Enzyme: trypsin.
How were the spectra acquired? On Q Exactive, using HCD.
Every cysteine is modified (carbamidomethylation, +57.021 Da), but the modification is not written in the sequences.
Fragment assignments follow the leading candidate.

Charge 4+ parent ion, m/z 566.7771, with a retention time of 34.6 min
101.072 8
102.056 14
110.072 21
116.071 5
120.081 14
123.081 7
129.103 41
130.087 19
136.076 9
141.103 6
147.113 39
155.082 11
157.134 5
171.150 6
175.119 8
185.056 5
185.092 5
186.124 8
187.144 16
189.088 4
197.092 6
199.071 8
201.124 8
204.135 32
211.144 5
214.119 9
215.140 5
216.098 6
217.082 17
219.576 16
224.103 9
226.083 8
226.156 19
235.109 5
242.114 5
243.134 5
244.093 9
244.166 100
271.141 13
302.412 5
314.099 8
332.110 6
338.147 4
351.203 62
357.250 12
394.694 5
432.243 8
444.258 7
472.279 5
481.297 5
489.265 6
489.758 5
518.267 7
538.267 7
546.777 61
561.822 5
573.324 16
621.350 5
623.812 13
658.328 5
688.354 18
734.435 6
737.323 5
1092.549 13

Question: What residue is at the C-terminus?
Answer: That is lysine (K).

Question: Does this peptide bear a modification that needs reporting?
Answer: Yes. What should be reported: a diglycine remnant of ubiquitin on K2.

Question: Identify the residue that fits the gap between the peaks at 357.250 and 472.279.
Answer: The gap is 115.029, which matches aspartate (D), residue mass 115.027.

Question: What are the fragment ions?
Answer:
  147.113 y1 +K
  244.166 y2 +P
  357.250 y3 +I
  472.279 y4 +D
  573.324 y5 +T
  688.354 y6 +D
  621.350 b4
  734.435 b5 +L
  432.243 b6²⁺ +E
  489.265 b7²⁺ +N
  1092.549 b8 +D
  546.777 b8²⁺
  623.812 b10²⁺ +PG
  129.103 y1-H2O
  130.087 y1-NH3
  226.156 y2-H2O
  538.267 b8-NH3²⁺
  658.328 b11-H2O²⁺
  155.082 internal PG
  189.088 internal DT-CO
  199.071 internal DT-H2O
  211.144 internal IP
  215.140 internal LE-CO
  216.098 internal EN-CO
  217.082 internal DT
  224.103 internal PGS-H2O
  226.083 internal EN-H2O
  242.114 internal PGS
  243.134 internal LE
  244.093 internal EN
  314.099 internal DTD-H2O
  332.110 internal DTD
  101.072 imm Q
  102.056 imm E
  110.072 imm H

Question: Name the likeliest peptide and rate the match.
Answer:
* IK[GG]QHLENDPGSNEDTDIPK (confidence 99%)